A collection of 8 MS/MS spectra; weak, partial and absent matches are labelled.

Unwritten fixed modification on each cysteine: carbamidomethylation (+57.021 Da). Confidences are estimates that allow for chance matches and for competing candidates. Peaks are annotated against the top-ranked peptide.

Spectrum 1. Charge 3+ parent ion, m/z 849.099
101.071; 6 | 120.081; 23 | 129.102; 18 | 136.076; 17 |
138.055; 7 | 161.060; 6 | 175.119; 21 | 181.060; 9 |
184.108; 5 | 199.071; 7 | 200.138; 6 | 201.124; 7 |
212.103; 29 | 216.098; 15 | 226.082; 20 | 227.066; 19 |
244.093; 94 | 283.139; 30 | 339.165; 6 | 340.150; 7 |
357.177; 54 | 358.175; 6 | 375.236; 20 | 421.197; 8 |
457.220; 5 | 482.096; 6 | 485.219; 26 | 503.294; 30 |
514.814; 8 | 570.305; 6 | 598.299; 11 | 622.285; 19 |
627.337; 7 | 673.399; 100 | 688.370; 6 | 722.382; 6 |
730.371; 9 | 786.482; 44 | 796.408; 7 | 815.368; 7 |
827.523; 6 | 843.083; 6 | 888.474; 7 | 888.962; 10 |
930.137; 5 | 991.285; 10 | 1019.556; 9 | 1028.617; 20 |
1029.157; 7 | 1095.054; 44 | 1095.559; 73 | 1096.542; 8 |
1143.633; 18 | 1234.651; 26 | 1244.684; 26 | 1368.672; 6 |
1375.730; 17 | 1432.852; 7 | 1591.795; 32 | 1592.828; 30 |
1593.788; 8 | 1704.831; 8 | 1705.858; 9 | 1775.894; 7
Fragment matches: 1028.617 = y9 | 514.814 = y9++ | 1143.633 = y10 | 1244.684 = y11 | 1375.730 = y12 | 688.370 = y12++ | 1591.795 = y14 | 796.408 = y14++ | 888.474 = y16++ | 1095.054 = y20++ | 730.371 = y20+++ | 244.093 = b2 | 357.177 = b3 | 226.082 = b2-H2O | 227.066 = b2-NH3 | 339.165 = b3-H2O | 340.150 = b3-NH3 | 622.285 = b6-NH3 | 101.071 = a1 | 216.098 = a2 | 843.083 = parent-H2O+++ | 283.139 = PNA internal | 485.219 = PNAMA internal | 598.299 = PNAMAI internal | 1095.559 = y20++ isotope
Proposed peptide: QDLPNAMAISEMTDKLGLQSLRN
Assignment confidence: fairly high
Measured neutral mass: 2544.275 Da

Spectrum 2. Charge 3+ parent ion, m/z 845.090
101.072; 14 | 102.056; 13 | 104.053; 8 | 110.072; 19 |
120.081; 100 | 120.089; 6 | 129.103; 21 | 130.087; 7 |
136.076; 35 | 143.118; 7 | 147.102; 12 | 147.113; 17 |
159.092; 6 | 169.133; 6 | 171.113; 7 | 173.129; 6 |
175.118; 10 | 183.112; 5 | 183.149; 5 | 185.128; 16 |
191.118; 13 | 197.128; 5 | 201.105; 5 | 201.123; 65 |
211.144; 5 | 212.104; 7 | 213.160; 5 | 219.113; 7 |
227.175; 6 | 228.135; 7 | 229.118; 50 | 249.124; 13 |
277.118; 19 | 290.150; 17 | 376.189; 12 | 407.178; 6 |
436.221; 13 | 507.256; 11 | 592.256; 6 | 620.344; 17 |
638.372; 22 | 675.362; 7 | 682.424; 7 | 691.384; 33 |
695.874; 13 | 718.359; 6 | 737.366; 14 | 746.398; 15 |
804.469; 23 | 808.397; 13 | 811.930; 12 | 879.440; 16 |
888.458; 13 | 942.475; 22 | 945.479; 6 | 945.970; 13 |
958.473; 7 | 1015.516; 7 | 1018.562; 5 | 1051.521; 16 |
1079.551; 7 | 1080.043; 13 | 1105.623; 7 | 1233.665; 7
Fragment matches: 147.113 = y1 | 436.221 = y4 | 507.256 = y5 | 620.344 = y6 | 691.384 = y7 | 804.469 = y8 | 1105.623 = y11 | 1233.665 = y12 | 1079.551 = y20++ | 229.118 = b2 | 376.189 = b3 | 129.103 = y1-H2O | 130.087 = y1-NH3 | 592.256 = b10-H2O++ | 201.123 = a2 | 185.128 = LA internal | 227.175 = LL internal | 228.135 = QV internal | 249.124 = FE-CO internal | 277.118 = FE internal | 101.072 = immonium Q | 102.056 = immonium E | 104.053 = immonium M | 110.072 = immonium H | 120.081 = immonium F | 1080.043 = y20++ isotope
Proposed peptide: DLFENTN(+0.98)HTQVQSTLLALASMAK
Assignment confidence: very low
Could also be: DLFEN(+0.98)TNHTQVQSTLLALASMAK, very low; DLFENTNHTQVQ(+0.98)STLLALASMAK, very low; DLFENTNHTQ(+0.98)VQSTLLALASMAK, very low
The peaks do not settle the modification site.
Measured neutral mass: 2532.248 Da

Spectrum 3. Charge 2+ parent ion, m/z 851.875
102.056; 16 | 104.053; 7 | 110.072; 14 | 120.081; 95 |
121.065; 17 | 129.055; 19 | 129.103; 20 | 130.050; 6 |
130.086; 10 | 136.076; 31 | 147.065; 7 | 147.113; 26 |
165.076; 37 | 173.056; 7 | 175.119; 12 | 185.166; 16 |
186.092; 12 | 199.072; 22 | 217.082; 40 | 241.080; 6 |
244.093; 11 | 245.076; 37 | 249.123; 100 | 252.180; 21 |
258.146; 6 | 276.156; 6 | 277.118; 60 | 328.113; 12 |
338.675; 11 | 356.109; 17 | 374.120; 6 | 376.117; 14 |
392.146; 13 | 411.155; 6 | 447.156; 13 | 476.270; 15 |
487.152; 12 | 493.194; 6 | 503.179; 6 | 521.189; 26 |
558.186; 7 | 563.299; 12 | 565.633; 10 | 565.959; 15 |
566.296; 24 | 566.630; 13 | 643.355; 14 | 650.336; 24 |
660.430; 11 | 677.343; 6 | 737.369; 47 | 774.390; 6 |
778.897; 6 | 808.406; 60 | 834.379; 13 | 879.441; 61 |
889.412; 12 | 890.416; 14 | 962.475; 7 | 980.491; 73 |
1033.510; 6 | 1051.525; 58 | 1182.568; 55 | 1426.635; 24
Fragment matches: 147.113 = y1 | 276.156 = y2 | 476.270 = y4 | 563.299 = y5 | 650.336 = y6 | 737.369 = y7 | 808.406 = y8 | 879.441 = y9 | 980.491 = y10 | 1051.525 = y11 | 1182.568 = y12 | 1426.635 = y14 | 277.118 = b2 | 392.146 = b3 | 521.189 = b4 | 129.103 = y1-H2O | 130.086 = y1-NH3 | 258.146 = y2-H2O | 962.475 = y10-H2O | 1033.510 = y11-H2O | 503.179 = b4-H2O | 249.123 = a2 | 493.194 = a4 | 217.082 = EN(+0.98)-CO internal | 245.076 = EN(+0.98) internal | 356.109 = EN(+0.98)E-H2O internal | 374.120 = EN(+0.98)E internal | 376.117 = N(+0.98)EM internal | 447.156 = N(+0.98)EMA internal | 102.056 = immonium E | 104.053 = immonium M | 120.081 = immonium F
Proposed peptide: FEN(+0.98)EMATAASSSSLEK
Assignment confidence: high
Measured neutral mass: 1701.735 Da

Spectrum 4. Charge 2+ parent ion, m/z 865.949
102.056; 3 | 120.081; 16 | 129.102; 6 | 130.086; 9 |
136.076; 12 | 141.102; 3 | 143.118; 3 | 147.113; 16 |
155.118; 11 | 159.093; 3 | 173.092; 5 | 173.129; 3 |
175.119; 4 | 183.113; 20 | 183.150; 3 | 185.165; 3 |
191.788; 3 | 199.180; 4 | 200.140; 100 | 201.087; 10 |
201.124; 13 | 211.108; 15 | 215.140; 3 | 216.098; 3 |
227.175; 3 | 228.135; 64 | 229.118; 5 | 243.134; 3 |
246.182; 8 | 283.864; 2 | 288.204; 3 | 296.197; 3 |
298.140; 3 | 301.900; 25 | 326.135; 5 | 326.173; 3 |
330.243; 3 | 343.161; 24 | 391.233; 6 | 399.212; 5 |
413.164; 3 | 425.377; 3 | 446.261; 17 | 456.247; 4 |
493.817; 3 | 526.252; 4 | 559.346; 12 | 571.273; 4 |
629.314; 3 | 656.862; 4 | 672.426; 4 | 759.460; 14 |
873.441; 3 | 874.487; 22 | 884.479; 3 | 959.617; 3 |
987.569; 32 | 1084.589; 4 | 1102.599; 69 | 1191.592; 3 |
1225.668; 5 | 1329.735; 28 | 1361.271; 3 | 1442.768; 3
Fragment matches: 147.113 = y1 | 246.182 = y2 | 446.261 = y4 | 559.346 = y5 | 672.426 = y6 | 759.460 = y7 | 874.487 = y8 | 987.569 = y9 | 1102.599 = y10 | 1329.735 = y12 | 129.102 = y1-H2O | 130.086 = y1-NH3 | 1084.589 = y10-H2O | 343.161 = NLD internal | 456.247 = NLDL internal | 102.056 = immonium E
Proposed peptide: (+43.01)-N(+0.98)SRNLDLDSIIAEVK
Assignment confidence: medium
Could also be: (+43.01)-NSRN(+0.98)LDLDSIIAEVK, very low; (+43.01)-NSR(+0.98)NLDLDSIIAEVK, very low
The peaks do not settle the modification site.
Measured neutral mass: 1729.883 Da

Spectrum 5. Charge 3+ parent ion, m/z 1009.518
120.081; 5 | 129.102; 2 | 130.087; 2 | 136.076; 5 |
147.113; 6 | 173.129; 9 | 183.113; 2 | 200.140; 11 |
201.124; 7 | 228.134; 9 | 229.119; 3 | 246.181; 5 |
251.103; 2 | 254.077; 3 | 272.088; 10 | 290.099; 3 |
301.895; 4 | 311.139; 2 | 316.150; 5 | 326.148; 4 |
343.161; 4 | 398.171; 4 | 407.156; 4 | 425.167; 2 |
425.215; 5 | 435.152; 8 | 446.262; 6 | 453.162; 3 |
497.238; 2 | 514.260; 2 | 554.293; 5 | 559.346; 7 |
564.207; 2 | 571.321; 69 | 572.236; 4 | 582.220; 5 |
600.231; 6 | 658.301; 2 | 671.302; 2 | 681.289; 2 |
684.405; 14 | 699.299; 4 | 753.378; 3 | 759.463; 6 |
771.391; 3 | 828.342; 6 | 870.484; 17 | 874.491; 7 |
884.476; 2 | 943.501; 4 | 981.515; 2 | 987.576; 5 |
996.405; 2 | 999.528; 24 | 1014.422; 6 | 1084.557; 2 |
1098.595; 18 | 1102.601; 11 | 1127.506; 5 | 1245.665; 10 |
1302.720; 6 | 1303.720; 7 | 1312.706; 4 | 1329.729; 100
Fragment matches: 147.113 = y1 | 246.181 = y2 | 446.262 = y4 | 559.346 = y5 | 759.463 = y7 | 874.491 = y8 | 987.576 = y9 | 1102.601 = y10 | 1329.729 = y12 | 129.102 = y1-H2O | 130.087 = y1-NH3 | 1312.706 = y12-NH3 | 316.150 = LDS internal | 343.161 = NLD internal
Proposed peptide: HVSNTNVVLSM(+15.99)DNNRNLDLDSIIAEVK
Assignment confidence: fairly high
Measured neutral mass: 3025.532 Da

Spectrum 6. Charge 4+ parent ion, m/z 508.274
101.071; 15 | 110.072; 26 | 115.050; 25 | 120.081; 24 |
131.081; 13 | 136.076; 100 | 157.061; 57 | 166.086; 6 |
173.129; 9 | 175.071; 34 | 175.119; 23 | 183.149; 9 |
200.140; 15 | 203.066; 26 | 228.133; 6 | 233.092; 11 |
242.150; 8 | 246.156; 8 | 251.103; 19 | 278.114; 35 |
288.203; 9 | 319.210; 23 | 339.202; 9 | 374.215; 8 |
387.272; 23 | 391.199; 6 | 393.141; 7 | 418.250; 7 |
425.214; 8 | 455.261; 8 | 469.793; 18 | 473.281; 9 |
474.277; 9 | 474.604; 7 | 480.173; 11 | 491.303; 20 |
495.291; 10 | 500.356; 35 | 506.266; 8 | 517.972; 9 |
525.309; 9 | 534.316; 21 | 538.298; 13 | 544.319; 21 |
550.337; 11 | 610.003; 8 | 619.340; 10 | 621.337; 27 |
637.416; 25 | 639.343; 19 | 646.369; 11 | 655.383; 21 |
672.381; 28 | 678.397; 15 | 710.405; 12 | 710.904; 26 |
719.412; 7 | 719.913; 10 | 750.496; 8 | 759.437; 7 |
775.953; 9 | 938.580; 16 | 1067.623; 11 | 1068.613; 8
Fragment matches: 175.119 = y1 | 288.203 = y2 | 387.272 = y3 | 500.356 = y4 | 637.416 = y5 | 319.210 = y5++ | 750.496 = y6 | 938.580 = y8 | 469.793 = y8++ | 1067.623 = y9 | 534.316 = y9++ | 775.953 = y13++ | 639.343 = y16+++ | 525.309 = y9-H2O++ | 173.129 = a2 | 391.199 = YNI internal | 393.141 = DYN internal | 480.173 = SDYN internal | 101.071 = immonium Q | 110.072 = immonium H | 136.076 = immonium Y
Proposed peptide: LSDYNIQKESTLHLVLR at M+1
Assignment confidence: low
Could also be: LSDYN(+0.98)IQKESTLHLVLR, very low; LSDYNIQ(+0.98)KESTLHLVLR, very low
Measured neutral mass: 2029.067 Da (M+1 peak)

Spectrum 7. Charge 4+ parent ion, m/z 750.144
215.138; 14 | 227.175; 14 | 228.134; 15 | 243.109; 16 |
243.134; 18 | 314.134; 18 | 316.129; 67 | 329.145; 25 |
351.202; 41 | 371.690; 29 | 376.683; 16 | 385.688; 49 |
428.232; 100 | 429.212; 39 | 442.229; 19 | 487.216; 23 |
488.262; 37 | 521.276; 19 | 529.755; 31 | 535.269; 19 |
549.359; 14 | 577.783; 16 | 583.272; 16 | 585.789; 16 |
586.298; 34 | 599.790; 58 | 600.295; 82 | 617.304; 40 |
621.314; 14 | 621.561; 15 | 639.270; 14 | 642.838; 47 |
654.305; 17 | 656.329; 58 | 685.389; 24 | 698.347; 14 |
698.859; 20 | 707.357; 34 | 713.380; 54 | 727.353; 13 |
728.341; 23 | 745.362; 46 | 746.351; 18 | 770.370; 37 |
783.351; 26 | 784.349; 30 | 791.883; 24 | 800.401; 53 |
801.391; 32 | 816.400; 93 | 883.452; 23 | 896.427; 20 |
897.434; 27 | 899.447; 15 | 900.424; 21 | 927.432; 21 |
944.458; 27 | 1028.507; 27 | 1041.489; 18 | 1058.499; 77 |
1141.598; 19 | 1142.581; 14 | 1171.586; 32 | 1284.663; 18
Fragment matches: 351.202 = y3 | 488.262 = y4 | 617.304 = y5 | 745.362 = y6 | 816.400 = y7 | 944.458 = y8 | 1058.499 = y9 | 529.755 = y9++ | 1171.586 = y10 | 586.298 = y10++ | 1284.663 = y11 | 642.838 = y11++ | 707.357 = y12++ | 800.401 = b8 | 727.353 = y6-H2O | 728.341 = y6-NH3 | 927.432 = y8-NH3 | 698.347 = y12-H2O++ | 791.883 = y13-NH3++ | 577.783 = b11-H2O++ | 329.145 = AQE internal | 429.212 = IWE internal
Proposed peptide: (+42.01)-VVARSMGGKEDLIWELLNQAQEHFGK
Assignment confidence: fairly high
Measured neutral mass: 2996.547 Da

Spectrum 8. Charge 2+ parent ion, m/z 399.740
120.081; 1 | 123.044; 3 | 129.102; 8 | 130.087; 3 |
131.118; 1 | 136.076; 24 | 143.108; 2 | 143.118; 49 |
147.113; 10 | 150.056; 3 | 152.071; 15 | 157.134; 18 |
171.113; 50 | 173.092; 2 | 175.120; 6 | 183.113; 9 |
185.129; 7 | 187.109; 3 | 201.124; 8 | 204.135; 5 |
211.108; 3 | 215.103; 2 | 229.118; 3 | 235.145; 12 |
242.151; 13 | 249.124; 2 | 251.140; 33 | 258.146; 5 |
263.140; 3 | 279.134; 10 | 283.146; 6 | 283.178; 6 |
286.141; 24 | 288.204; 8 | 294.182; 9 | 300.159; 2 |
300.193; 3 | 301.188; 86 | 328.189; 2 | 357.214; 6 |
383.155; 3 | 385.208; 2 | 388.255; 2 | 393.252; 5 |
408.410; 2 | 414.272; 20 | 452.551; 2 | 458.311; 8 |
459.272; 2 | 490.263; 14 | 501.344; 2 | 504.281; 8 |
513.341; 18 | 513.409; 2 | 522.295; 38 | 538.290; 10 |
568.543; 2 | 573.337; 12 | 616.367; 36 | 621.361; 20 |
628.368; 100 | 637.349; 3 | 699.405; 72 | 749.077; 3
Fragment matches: 147.113 = y1 | 204.135 = y2 | 301.188 = y3 | 414.272 = y4 | 513.341 = y5 | 628.368 = y6 | 699.405 = y7 | 171.113 = b2 | 286.141 = b3 | 385.208 = b4 | 129.102 = y1-H2O | 130.087 = y1-NH3 | 187.109 = y2-NH3 | 283.178 = y3-H2O | 143.118 = a2 | 258.146 = a3 | 357.214 = a4 | 215.103 = DV internal | 328.189 = DVL internal
Proposed peptide: VADVLPGK
Assignment confidence: high
Measured neutral mass: 797.465 Da

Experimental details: Biological source: Homo sapiens. The method of fragmentation was HCD.